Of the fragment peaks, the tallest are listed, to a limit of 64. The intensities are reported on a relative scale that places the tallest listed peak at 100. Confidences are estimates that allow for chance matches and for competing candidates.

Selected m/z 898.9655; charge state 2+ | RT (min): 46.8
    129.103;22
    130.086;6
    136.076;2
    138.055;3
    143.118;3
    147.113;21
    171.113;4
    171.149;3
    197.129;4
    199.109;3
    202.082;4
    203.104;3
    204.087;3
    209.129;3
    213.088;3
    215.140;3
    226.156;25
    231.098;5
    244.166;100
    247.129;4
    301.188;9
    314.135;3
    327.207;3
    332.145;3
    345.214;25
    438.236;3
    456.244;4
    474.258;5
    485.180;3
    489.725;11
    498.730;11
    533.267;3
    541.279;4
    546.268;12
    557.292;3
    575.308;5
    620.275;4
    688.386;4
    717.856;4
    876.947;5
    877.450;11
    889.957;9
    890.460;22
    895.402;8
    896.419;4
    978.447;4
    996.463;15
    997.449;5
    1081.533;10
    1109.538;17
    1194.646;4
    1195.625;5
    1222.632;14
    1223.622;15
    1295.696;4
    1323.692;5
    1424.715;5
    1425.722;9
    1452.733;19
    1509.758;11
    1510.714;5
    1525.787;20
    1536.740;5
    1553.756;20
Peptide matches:
1. SNFRDFQTLLTETPK - 99%
Calculated mass: 1795.9105 Da | Matched intensity: 76% | Bond coverage: 10 of 14 | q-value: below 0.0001 | Observed mass: 1795.916 Da
Peak assignments: 244.166 (y2), 345.214 (y3), 226.156 (y2-H2O), 129.103 (y1-H2O), 890.460 (p-NH3(2+)), 147.113 (y1), 1553.756 (b13), 1452.733 (b12), 1109.538 (b9), 996.463 (b8), 1222.632 (b10), 546.268 (b9-H2O(2+)), 498.730 (b8(2+)), 489.725 (b8-H2O(2+)), 889.957 (p-H2O(2+)), 1425.722 (a12 isotope), 895.402 (b7), 130.086 (y1-NH3), 1424.715 (a12), 231.098 (int(TE)), 474.258 (y4), 1323.692 (b11), 1536.740 (b13-NH3), 575.308 (y5), 171.113 (int(TP-CO)), 978.447 (b8-H2O), 197.129 (int(TL-H2O)), 456.244 (y4-H2O), 717.856 (b12-H2O(2+)), 202.082 (b2), 620.275 (b5), 688.386 (y6), 557.292 (y5-H2O), 213.088 (int(TE-H2O)), 199.109 (int(TP)), 332.145 (int(TET)), 203.104 (int(TE-CO)), 314.135 (int(TET-H2O)), 215.140 (int(TL)), 327.207 (y3-H2O)

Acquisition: The sample analysed here came from Mus musculus. The sample: strain: GAN-KP gastric cancer cells; material: extracellular vesicles from conditioned medium. Digested with trypsin. Analysis was carried out on Q Exactive.